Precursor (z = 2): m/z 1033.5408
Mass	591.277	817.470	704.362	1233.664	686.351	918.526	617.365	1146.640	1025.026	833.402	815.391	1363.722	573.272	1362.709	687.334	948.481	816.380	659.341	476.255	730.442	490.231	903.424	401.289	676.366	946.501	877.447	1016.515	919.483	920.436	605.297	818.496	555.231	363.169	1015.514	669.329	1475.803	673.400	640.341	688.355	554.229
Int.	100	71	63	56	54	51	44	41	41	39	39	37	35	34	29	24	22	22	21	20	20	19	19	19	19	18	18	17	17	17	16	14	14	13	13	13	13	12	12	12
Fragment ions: 363.169 internal FNT | 401.289 y3 | 490.231 b4 | 573.272 b5-H2O | 591.277 b5 | 617.365 y5 | 676.366 a6 | 686.351 b6-H2O | 687.334 b6-NH3 | 704.362 b6 | 730.442 y6 | 815.391 b7-H2O | 816.380 b7-NH3 | 817.470 y7 | 833.402 b7 | 903.424 b8-NH3 | 918.526 y8 | 919.483 y16²⁺ | 920.436 b8 | 1015.514 b9-H2O | 1016.515 y9-NH3 | 1025.026 p-NH3²⁺ | 1146.640 y10 | 1233.664 y11 | 1362.709 y12 | 1363.722 y12 isotope | 1475.803 y13
Peptide matches:
  DIFNTLESLDTSISELLR (50%)
  DLFNTLESLDTSISELLR (50%)

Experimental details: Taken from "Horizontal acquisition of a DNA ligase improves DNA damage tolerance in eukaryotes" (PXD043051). The sample under study is from Adineta vaga. Conditions of this sample: material: whole animal soluble protein extract. Digest: trypsin. The mass spectrometer used for acquisition was timsTOF Pro.